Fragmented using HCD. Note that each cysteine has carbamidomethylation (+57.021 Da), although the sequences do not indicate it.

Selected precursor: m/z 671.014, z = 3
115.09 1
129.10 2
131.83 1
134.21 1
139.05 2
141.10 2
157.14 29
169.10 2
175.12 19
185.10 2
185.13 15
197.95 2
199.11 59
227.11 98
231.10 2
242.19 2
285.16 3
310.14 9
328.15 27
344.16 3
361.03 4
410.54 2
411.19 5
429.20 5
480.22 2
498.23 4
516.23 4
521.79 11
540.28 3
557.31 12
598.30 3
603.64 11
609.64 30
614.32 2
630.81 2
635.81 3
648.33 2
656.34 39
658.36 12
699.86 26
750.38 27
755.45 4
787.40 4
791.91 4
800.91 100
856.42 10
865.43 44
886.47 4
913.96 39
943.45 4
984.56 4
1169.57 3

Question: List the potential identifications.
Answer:
#1 LAPETTSPGDRVETPVGER (confidence 0.99)

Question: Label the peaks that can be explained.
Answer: internal AP-CO at 141.10, a2 at 157.14, internal AP at 169.10, y1 at 175.12, internal SP at 185.10, b2 at 185.13, internal TP at 199.11, internal PE at 227.11, internal ET at 231.10, internal PET-H2O at 310.14, internal PET at 328.15, y3-NH3 at 344.16, internal PETT at 429.20, internal PETTS at 516.23, y9++ at 521.79, y5-NH3 at 540.28, y5 at 557.31, y17+++ at 609.64, y12++ at 656.34, y6 at 658.36, y13++ at 699.86, y14++ at 750.38, y7 at 787.40, y15-H2O++ at 791.91, y15++ at 800.91, y16-H2O++ at 856.42, y16++ at 865.43, y8 at 886.47, y17++ at 913.96